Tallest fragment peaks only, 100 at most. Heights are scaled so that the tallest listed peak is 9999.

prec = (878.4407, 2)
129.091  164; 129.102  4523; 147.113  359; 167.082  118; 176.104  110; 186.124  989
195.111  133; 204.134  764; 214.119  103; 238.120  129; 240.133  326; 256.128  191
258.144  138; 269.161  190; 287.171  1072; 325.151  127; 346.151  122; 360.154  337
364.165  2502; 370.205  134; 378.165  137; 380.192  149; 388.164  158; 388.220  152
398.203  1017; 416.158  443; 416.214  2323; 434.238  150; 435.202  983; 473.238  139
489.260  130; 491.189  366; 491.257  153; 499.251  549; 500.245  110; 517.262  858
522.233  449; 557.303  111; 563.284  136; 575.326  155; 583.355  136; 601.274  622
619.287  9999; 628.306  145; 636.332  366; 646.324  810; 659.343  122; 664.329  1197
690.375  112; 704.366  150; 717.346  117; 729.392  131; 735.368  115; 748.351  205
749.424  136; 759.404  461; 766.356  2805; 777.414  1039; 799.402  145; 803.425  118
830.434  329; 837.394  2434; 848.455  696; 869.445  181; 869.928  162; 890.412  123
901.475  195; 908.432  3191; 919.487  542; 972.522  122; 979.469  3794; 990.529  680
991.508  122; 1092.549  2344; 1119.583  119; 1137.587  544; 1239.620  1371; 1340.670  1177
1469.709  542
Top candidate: TGKETFLAAAFPSAC[Carbamidomethyl]GK
Estimated confidence: high
Other contenders: none
PTMs: carbamidomethylation on C15; Mass error: +0.4 ppm; Matched intensity: 93%; Bond coverage: 15 of 16; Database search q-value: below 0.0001; Protein's organism: Dreissena polymorpha
Annotation: y6 (619.29); y1-H2O (129.10); y10 (979.47); y9 (908.43); y7 (766.36); y3 (364.17); y8 (837.39); y11 (1092.55); b4 (416.21); y12 (1239.62); b6 (664.33); y13 (1340.67); b3 (287.17); b7 (777.41); b4-H2O (398.20); y2-H2O (186.12); y4 (435.20); b5 (517.26); b6-H2O (646.32); y2 (204.13); b8 (848.46); b10 (990.53); y6-H2O (601.27); b5-H2O (499.25); b11 (1137.59); b9 (919.49); y14 (1469.71); b7-H2O (759.40); y5 (522.23); internal PSAC[Carbamidomethyl] (416.16); a6 (636.33); y1 (147.11); internal ETF-H2O (360.15); b8-H2O (830.43); internal KE-H2O (240.13); y7-H2O (748.35); b9-H2O (901.48); internal PSA (256.13); b3-H2O (269.16); parent-NH3²⁺ (869.93); a4 (388.22); y15²⁺ (799.40); internal KE (258.14); internal ETF (378.17); a7 (749.42); internal PSA-H2O (238.12); y9-H2O (890.41); b10-H2O (972.52); b11-H2O (1119.58); internal AAA (214.12)

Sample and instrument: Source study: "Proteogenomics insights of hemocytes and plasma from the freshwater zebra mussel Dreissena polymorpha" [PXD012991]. Taxonomy: Dreissena polymorpha. enzyme=trypsin. Instrument | Q Exactive.